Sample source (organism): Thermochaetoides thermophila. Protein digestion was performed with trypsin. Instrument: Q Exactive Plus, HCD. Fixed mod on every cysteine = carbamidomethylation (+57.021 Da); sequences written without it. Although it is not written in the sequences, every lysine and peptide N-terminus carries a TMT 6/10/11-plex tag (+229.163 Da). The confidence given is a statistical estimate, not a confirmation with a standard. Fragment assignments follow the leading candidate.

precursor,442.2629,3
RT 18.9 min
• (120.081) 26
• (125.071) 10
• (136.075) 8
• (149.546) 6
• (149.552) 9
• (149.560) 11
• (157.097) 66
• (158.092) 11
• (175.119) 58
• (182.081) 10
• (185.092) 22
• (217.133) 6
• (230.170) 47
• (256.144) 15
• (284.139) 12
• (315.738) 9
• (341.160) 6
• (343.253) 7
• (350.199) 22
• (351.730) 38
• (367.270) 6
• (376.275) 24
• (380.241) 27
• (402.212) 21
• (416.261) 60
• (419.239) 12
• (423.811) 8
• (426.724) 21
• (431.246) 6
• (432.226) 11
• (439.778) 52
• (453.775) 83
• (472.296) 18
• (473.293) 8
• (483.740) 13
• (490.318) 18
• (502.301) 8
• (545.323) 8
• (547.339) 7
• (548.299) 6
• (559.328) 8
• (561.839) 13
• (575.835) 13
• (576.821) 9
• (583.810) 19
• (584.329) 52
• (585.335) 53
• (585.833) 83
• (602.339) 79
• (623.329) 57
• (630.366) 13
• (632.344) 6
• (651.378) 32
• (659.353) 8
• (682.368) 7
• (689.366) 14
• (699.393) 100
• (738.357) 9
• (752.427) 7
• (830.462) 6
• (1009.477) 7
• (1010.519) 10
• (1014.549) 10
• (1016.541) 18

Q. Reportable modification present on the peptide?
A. The answer is no.

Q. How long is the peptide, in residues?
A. The peptide is 7 residues long.

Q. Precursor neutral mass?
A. In daltons, 1323.767, from (m/z − 1.00728) × 3.

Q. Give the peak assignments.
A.
  120.081 immonium F
  158.092 y1-NH3+
  175.119 y1+
  230.170 cleaved tag
  351.730 b2++
  380.241 b3++
  402.212 y3-NH3+
  419.239 y3+
  453.775 b4++
  502.301 b5++
  548.299 y4-H2O+
  575.835 b6++
  623.329 y5+
  738.357 y6+

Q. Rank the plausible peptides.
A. KDGFPFR (high, 99%)

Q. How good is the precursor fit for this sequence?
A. The calculated m/z is 442.2641, so the error is -2.7 ppm.

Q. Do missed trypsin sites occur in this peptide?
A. Yes, 1; the enzyme did not cut after K1.

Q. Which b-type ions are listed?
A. b2, b3, b4, b5 and b6.

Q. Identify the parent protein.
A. Putative bifunctional purine biosynthetic protein (CTHT_0070180, G0SHI9, Chaetomium thermophilum), residues 264 to 270.